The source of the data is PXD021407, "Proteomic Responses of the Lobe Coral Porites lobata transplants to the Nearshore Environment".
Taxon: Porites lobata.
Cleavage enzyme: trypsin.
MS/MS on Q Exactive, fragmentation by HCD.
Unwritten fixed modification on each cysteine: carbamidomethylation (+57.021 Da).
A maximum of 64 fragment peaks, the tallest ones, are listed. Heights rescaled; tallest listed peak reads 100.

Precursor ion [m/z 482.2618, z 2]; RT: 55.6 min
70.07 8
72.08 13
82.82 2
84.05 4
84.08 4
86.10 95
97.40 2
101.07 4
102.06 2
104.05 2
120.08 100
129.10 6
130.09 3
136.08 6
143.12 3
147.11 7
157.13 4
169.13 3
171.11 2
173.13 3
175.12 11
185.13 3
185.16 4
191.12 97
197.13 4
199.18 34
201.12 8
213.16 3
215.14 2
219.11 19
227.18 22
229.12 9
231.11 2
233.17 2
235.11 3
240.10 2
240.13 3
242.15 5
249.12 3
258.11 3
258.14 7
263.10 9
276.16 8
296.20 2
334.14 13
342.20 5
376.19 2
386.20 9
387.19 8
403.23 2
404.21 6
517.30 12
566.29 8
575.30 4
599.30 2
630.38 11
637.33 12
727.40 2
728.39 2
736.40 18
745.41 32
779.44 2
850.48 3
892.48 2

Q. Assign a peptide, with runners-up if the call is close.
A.
#1 AFDLLQEK [very strong]

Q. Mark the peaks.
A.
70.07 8 ?
72.08 13 ?
82.82 2 ?
84.05 4 immonium E-H2O
84.08 4 immonium K-NH3
86.10 95 immonium L/I
97.40 2 ?
101.07 4 immonium Q
102.06 2 immonium E
104.05 2 ?
120.08 100 immonium F
129.10 6 y1-H2O
130.09 3 y1-NH3
136.08 6 ?
143.12 3 ?
147.11 7 y1
157.13 4 ?
169.13 3 ?
171.11 2 ?
173.13 3 ?
175.12 11 ?
185.13 3 ?
185.16 4 ?
191.12 97 a2
197.13 4 ?
199.18 34 internal-LL-CO
201.12 8 internal-DL-CO
213.16 3 ?
215.14 2 ?
219.11 19 b2
227.18 22 internal-LL
229.12 9 internal-DL
231.11 2 ?
233.17 2 ?
235.11 3 internal-FD-CO
240.10 2 internal-QE-H2O
240.13 3 ?
242.15 5 internal-LQ
249.12 3 ?
258.11 3 internal-QE
258.14 7 y2-H2O
263.10 9 internal-FD
276.16 8 y2
296.20 2 ?
334.14 13 b3
342.20 5 internal-DLL
376.19 2 internal-FDL
386.20 9 y3-H2O
387.19 8 y3-NH3
403.23 2 ?
404.21 6 y3
517.30 12 y4
566.29 8 ?
575.30 4 ?
599.30 2 ?
630.38 11 y5
637.33 12 ?
727.40 2 y6-H2O
728.39 2 y6-NH3
736.40 18 ?
745.41 32 y6
779.44 2 ?
850.48 3 ?
892.48 2 y7

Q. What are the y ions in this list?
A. y1, y2, y3, y4, y5, y6 and y7.

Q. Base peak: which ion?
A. m/z 120.08 represents immonium F, namely the immonium ion of phenylalanine.

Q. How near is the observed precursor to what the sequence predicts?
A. Computed m/z 482.2609, giving +1.8 ppm error.